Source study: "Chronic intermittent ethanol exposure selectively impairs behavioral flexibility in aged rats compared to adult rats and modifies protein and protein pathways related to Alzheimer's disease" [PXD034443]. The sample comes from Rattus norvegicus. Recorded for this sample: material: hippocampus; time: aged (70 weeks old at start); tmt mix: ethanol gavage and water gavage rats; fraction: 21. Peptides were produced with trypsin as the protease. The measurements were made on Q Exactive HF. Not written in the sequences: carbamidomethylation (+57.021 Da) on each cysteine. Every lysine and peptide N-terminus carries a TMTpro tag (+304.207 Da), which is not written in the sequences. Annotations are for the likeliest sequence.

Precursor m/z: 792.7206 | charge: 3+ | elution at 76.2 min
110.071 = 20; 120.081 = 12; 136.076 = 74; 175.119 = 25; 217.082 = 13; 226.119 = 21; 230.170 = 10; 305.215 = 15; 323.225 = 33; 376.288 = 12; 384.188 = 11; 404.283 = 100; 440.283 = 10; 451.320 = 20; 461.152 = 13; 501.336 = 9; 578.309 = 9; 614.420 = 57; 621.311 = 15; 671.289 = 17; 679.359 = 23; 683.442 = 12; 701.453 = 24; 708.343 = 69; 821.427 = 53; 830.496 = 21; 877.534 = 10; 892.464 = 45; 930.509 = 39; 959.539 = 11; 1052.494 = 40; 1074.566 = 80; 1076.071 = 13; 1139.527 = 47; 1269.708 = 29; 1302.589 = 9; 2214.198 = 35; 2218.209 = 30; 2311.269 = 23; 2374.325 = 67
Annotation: 175.119 y(1), 621.311 y(5), 708.343 y(6), 821.427 y(7), 892.464 y(8), 1052.494 y(9), 1139.527 y(10), 1302.589 y(11), 404.283 b(1), 501.336 b(2), 614.420 b(3), 701.453 b(4), 830.496 b(5), 959.539 b(6), 1074.566 b(7), 683.442 b(4)-18, 376.288 a(1), 217.082 int SE, 461.152 int SEED, 671.289 int PISEED, 120.081 imm(F), 136.076 imm(Y), 305.215 cleaved tag
Top candidate: VPISEEDYSCALSNNFAR
How sure: 99%
Modified residues: only the fixed ones
Elemental formula: C96[13C]7H159N25[15N]2O35S
Cleavages seen: 14 of 17
Measured neutral mass: 2375.140 Da
Order taken from the database: N14-A17